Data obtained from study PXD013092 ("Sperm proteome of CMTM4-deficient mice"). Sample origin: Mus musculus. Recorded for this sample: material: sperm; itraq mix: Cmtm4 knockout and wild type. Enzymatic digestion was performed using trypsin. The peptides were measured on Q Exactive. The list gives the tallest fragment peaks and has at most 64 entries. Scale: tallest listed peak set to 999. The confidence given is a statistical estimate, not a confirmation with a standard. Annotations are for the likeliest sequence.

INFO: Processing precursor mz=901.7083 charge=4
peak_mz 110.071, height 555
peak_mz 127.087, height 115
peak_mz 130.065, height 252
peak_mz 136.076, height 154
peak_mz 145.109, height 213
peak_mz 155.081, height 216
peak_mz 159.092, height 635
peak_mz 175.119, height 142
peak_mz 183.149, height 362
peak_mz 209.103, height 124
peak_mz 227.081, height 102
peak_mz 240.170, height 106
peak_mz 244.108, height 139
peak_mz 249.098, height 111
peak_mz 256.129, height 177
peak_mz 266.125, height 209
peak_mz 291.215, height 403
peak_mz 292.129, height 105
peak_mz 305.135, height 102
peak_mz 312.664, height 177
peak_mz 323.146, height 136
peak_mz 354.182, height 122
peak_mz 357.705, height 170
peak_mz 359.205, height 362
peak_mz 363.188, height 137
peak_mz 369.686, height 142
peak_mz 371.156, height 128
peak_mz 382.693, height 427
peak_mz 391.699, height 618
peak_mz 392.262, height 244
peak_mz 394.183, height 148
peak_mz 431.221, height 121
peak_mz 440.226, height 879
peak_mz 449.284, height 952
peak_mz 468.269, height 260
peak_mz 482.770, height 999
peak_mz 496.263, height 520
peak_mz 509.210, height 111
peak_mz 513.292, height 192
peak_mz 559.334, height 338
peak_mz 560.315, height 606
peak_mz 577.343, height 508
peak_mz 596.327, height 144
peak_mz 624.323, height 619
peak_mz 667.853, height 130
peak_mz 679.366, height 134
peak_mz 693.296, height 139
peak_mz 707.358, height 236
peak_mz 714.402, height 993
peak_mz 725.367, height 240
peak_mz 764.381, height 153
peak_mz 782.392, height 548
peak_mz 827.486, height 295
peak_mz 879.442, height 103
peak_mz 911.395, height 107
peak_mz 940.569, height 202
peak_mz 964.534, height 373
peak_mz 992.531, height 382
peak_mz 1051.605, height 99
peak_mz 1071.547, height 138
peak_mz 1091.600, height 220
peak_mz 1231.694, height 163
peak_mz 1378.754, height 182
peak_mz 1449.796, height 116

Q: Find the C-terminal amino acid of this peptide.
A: Lysine, written K.

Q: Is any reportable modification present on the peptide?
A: Yes. On the peptide: an iTRAQ 4-plex tag on the N-terminus and an iTRAQ 4-plex tag on K30.

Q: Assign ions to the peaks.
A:
H immonium	110.07
GP-CO internal	127.09
Y immonium	136.08
intact tag	145.11
GP internal	155.08
W immonium	159.09
HA internal	209.10
WG internal	244.11
TGP internal	256.13
HQ internal	266.13
y1	291.22
YQ internal	292.13
b4²⁺	312.66
GQH internal	323.15
b5-H2O²⁺	354.18
y5²⁺	357.71
b2	359.21
b5²⁺	363.19
b6-H2O²⁺	382.69
b6²⁺	391.70
y2	392.26
GQHA internal	394.18
b7-H2O²⁺	431.22
b7²⁺	440.23
y3	449.28
a3	468.27
b3	496.26
y4-H2O	559.33
y4-NH3	560.32
y4	577.34
a4	596.33
b4	624.32
b11²⁺	667.85
b5-H2O	707.36
y5	714.40
b5	725.37
b6-H2O	764.38
b6	782.39
y6	827.49
b7	879.44
y7	940.57
a8	964.53
b8	992.53
y8-NH3	1051.61
b9	1091.60
y9	1231.69
y10	1378.75
y11	1449.80

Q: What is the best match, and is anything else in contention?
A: (+144.10)-VDHQTGPIVWGEPGTNGQHAFYQLIHQGTK(+144.10) [confident, 99%]

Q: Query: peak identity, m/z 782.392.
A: m/z 782.392 is identified as b6, representing the first 6 residues (VDHQTG), charge 1+.

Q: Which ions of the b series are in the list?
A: b2, b3, b4, b5, b6, b7, b8, b9 and b11.